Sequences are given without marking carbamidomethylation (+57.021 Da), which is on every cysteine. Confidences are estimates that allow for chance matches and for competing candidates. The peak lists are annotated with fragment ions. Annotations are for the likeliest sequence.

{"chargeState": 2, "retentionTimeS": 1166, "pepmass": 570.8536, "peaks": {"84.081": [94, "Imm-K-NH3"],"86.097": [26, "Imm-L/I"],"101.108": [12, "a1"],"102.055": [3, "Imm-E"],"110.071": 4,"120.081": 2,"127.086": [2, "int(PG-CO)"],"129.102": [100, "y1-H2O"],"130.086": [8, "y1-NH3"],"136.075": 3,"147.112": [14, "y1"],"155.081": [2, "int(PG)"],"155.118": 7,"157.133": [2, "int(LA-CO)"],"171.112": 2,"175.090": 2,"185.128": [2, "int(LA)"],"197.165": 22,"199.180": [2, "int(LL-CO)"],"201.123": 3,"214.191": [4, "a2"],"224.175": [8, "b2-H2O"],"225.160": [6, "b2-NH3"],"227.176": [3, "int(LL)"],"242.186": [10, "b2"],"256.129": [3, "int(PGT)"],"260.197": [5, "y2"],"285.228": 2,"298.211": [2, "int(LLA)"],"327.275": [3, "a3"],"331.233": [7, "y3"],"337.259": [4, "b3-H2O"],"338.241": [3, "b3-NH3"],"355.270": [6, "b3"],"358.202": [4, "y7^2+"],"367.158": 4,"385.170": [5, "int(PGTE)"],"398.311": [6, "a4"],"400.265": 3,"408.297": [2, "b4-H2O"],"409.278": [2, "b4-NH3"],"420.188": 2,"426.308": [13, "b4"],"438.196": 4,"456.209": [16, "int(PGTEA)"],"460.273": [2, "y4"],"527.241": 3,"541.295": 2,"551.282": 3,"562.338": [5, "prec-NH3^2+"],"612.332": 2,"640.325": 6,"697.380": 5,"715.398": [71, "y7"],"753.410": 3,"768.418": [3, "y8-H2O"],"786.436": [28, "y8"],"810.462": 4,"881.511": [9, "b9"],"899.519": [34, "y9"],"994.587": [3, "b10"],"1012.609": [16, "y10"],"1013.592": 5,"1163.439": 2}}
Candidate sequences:
1. KLLAPGTEAIK, probability 99%
Mods: none
Elemental formula: C52H93N13O15
Calculated monoisotopic mass: 1139.6914 Da
Share of listed intensity explained: 85%
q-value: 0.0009
Protein match: Fructose-1,6-bisphosphate aldolase, class II (fba, E6MI11)
Protein positions: 266-276
Protein's organism: Pseudoramibacter alactolyticus
Observed mass: 1139.693 Da

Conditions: Species in the dataset: Anaerostipes caccae and Pseudoramibacter alactolyticus. Conditions of this sample: material: cells; time: mid-exponential phase. Protease: trypsin. Setup: Q Exactive, HCD.